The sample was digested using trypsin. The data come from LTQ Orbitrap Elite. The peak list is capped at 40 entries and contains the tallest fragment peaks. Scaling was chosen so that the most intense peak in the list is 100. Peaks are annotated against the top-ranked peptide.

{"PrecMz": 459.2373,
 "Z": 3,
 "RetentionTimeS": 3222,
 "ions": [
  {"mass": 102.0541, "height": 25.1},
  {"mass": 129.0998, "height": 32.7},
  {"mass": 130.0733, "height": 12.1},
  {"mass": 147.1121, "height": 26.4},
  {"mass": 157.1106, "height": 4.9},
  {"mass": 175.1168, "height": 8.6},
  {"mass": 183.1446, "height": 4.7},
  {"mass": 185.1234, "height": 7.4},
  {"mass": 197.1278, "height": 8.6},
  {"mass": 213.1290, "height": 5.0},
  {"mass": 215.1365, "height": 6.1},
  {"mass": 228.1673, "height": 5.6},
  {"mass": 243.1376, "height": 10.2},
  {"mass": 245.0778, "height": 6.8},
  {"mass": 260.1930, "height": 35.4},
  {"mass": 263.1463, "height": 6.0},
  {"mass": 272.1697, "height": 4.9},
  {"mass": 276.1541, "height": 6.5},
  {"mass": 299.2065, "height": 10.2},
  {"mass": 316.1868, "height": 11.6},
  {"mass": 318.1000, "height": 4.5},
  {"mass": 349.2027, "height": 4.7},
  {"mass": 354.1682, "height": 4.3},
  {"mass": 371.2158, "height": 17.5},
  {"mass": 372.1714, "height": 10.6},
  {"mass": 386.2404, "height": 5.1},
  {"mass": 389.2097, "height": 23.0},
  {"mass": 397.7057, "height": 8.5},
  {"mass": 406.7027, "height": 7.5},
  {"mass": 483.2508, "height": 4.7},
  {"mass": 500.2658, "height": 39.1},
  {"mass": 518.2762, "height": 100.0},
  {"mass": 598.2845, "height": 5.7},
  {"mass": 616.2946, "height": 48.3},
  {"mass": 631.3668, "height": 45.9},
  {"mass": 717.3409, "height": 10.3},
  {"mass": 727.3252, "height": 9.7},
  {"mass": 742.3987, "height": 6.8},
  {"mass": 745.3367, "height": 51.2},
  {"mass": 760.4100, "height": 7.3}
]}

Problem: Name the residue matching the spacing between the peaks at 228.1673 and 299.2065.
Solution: The interval measures 71.0392 and matches alanine (A), residue mass 71.0371.

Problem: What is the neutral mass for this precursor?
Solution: 1374.690 Da = 3 × (m/z − 1.00728).

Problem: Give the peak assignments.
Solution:
y1 +K: 147.11
y4 +EEL: 518.28
y5 +I: 631.37
y5²⁺: 316.19
y6 +E: 760.41
b2 +KV: 228.17
b3 +A: 299.21
b4 +S: 386.24
b6 +DD: 616.29
b7 +E: 745.34
y4-H2O: 500.27
y6-H2O: 742.40
b5-H2O: 483.25
b6-H2O: 598.28
b7-H2O: 727.33
a7: 717.34
int. DE: 245.08
E immonium: 102.05

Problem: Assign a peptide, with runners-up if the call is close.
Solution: KVASDDEIEELK
Match confidence: confident, 99%
Close rivals: none close

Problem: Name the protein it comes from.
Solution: F-BAR domain-containing protein (HPBE_LOCUS9834, A0A3P7ZEG5), residues 88 to 99.

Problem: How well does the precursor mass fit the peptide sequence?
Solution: The calculated m/z is 459.2366, so the error is +1.6 ppm.